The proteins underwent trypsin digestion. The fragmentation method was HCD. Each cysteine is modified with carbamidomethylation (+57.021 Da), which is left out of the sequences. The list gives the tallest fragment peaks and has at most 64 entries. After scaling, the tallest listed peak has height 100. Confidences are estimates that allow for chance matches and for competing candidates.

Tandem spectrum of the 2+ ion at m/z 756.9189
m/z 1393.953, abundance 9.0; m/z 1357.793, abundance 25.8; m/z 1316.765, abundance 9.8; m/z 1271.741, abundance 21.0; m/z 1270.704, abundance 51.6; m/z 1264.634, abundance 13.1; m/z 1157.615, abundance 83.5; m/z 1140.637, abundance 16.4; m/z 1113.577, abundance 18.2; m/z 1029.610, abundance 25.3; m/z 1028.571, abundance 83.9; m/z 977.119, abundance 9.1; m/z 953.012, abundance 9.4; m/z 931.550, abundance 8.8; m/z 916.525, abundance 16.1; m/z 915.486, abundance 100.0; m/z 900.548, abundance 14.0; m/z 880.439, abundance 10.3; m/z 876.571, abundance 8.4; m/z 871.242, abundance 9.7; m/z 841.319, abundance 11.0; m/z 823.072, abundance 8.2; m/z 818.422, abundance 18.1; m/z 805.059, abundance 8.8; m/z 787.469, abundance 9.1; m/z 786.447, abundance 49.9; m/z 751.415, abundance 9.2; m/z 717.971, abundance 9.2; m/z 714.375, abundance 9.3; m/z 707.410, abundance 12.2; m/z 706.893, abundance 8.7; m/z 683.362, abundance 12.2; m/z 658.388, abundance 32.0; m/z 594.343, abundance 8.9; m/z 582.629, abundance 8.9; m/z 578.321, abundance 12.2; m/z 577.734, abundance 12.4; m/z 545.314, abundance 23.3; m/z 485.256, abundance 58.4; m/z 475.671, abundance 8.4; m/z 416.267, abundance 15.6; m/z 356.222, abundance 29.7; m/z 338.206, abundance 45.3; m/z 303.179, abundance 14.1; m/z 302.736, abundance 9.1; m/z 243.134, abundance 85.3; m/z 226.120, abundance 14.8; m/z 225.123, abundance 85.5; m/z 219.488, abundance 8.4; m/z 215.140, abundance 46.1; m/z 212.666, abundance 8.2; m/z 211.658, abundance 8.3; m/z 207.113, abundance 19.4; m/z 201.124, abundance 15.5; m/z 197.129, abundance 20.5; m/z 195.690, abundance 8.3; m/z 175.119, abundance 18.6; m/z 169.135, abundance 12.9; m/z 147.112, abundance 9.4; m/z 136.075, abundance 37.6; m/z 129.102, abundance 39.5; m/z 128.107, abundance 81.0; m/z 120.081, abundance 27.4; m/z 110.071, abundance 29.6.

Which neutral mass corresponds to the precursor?
Result 1511.823 Da; calc: (m/z − 1.00728) × 2.

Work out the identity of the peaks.
y1 +R = 175.119, y2 +Q = 303.179, y3 +L = 416.267, y4 +E = 545.314, y5 +L = 658.388, y6 +Q = 786.447, y7 +E = 915.486, y8 +I = 1028.571, y9 +E = 1157.615, y10 +L = 1270.704, b2 +[Acetyl]-LS = 243.134, b3 +L = 356.222, b4 +E = 485.256, b2-H2O = 225.123, b3-H2O = 338.206, a1 = 128.107, a2 = 215.140, internal-SL = 201.124

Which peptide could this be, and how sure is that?
[Acetyl]-LSLEIEQLELQR (prob. 99%)

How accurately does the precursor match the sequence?
The m/z calculates to 756.9170, so the error is +2.5 ppm.

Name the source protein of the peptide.
C4b-binding protein alpha chain (C4BPA, P04003), residues 574 to 585.

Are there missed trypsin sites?
None present.